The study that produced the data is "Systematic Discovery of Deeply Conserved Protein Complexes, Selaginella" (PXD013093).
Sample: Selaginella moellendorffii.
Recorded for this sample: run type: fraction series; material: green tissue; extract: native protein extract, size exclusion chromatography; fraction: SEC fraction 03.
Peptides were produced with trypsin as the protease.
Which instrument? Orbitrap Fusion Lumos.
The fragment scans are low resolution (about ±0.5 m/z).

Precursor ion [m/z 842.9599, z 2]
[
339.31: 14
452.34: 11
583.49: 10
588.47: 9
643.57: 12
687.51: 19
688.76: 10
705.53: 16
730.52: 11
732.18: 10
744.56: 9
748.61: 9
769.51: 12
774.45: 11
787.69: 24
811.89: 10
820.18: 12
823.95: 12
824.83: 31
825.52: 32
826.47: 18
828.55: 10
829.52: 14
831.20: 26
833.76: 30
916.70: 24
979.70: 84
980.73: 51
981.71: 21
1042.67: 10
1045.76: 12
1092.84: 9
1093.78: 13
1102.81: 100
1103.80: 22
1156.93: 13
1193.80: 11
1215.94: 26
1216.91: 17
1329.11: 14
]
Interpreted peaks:
| m/z | ion |
|---|---|
| 339.31 | b3-H2O |
| 583.49 | b5 |
| 643.57 | y5 |
| 730.52 | y6 |
| 769.51 | b7 |
| 787.69 | y7 |
| 833.76 | precursor-H2O++ |
| 916.70 | y8 |
| 1042.67 | b10 |
| 1045.76 | y9 |
| 1102.81 | y10 |
| 1103.80 | y10 M+1 |
| 1215.94 | y11 |
| 1216.91 | y11 M+1 |
Top hit: EQVLLGEEGSLLELR [high, 99%]
Elemental formula: C73H125N19O26; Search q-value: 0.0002; Protein match: Peroxin/Ferlin domain-containing protein (SELMODRAFT_447723, D8T1T1); Position in protein: 917-931; Order not fixed by the main ion series: E1-L4, L11-R15